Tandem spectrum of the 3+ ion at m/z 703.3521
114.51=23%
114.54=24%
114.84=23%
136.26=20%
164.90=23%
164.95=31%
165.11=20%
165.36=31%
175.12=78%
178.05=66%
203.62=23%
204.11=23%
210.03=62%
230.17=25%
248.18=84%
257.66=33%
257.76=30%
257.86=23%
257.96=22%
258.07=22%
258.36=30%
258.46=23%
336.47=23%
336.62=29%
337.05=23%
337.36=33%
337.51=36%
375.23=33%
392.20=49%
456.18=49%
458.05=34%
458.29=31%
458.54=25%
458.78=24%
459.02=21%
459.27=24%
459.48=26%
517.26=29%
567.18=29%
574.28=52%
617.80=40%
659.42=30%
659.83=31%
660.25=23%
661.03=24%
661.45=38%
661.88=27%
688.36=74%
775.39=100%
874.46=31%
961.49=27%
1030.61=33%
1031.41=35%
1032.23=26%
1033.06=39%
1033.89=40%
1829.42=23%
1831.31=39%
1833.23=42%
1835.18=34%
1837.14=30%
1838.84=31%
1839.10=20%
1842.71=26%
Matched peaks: 175.12 -> y1; 230.17 -> intact tag; 375.23 -> y3; 517.26 -> b7^2+; 574.28 -> b8^2+; 617.80 -> b9^2+; 688.36 -> y6; 775.39 -> y7; 874.46 -> y8; 961.49 -> y9
Top candidate: [TMT6plex]-ERESSTNNSVSPSESLR (confidence 90%)
Mods: a TMT 6/10/11-plex tag on the N-terminus
Calculated monoisotopic mass: 2107.0344 Da
Mass error: +0.0 ppm
Explained intensity: 23%
Source protein: Transducin-like enhancer protein 3 (Tle3, Q08122)
Location: 193-209
Organism: Mus musculus
Residues whose order the peaks leave open: E1-N7, P12-E14, S15-L16

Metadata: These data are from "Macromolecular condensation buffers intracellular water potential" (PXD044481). Source species: Mus musculus. Recorded for this sample: material: primary lung fibroblasts; tmt channels: control, hypoosmotic, hyperosmotic, low temperature, high temperature (duplicates) mixed in one run. The protease used was trypsin. MS2 spectra: HCD, acquired on Q Exactive.